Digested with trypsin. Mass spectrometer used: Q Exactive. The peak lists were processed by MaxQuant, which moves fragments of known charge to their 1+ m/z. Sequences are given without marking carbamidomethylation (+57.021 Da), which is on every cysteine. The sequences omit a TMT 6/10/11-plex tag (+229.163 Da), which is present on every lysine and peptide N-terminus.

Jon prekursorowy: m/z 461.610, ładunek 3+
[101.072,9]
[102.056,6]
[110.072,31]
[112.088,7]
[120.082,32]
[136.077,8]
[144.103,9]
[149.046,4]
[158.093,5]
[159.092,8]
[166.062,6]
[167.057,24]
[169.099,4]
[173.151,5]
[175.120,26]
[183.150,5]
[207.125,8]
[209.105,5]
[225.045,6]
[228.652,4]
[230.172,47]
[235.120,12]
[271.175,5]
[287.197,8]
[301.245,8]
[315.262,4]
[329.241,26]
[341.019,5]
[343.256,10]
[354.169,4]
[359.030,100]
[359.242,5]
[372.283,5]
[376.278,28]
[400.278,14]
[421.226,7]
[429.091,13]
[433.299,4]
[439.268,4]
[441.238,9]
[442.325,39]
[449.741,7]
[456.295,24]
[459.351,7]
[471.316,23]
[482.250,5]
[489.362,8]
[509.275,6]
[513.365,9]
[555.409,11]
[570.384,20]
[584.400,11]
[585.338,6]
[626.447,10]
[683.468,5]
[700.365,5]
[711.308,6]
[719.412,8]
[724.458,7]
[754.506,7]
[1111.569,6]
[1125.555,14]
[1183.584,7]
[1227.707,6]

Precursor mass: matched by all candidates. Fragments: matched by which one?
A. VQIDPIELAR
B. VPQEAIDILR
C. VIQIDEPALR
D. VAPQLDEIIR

The answer is VIQIDEPALR, option C.

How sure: almost certain, 99%
Peak identities:
- y1, 175.120
- y3, 359.242
- y4, 456.295
- y4²⁺, 228.652
- y5, 585.338
- y6, 700.365
- b1, 329.241
- b2, 442.325
- b3, 570.384
- b4, 683.468
- y1-NH3, 158.093
- y2-NH3, 271.175
- y4-NH3, 439.268
- a1, 301.245
- immonium Q, 101.072
- immonium E, 102.056
- immonium R-NH3, 112.088
- tag ion, 230.172